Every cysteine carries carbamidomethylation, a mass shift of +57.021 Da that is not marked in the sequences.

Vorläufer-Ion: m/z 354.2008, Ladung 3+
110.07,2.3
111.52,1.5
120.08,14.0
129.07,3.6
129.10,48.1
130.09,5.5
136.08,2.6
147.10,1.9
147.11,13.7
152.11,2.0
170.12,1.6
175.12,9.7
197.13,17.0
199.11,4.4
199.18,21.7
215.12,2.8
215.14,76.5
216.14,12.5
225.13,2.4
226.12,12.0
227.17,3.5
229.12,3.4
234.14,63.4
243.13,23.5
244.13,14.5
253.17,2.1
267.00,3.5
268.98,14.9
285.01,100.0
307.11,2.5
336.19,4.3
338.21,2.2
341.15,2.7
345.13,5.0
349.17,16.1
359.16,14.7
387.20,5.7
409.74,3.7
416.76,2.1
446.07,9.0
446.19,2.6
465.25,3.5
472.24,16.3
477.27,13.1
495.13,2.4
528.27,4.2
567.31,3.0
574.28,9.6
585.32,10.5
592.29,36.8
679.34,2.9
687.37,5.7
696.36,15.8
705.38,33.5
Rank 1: LEIIDKDSK (99%)
Formula: C46H81N11O17
Calculated monoisotopic mass: 1059.5812 Da
Precursor mass error: -0.6 ppm
Backbone bonds with an ion: 7 of 8
Protein match: Mitochondrial disaggregase (CLPB, Q9H078)
Protein's organism: Homo sapiens
Precursor neutral mass: 1059.581 Da
Assignments: 215.14 -> a2, 234.14 -> y2, 129.10 -> y1-18, 592.29 -> y5, 705.38 -> y6, 243.13 -> b2, 199.18 -> internal II-28, 472.24 -> internal IDKD, 349.17 -> y3, 359.16 -> internal DKD, 244.13 -> internal DK, 147.11 -> y1, 477.27 -> y4, 216.14 -> y2-18, 574.28 -> y5-18, 687.37 -> y6-18, 130.09 -> y1-17, 409.74 -> y7^2, 227.17 -> internal II, 465.25 -> y8-18^2, 229.12 -> internal ID, 446.19 -> internal DKDS, 225.13 -> b2-18, 338.21 -> b3-18

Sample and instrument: The sample was sourced from Homo sapiens. Digest: trypsin. Dissociation method: HCD.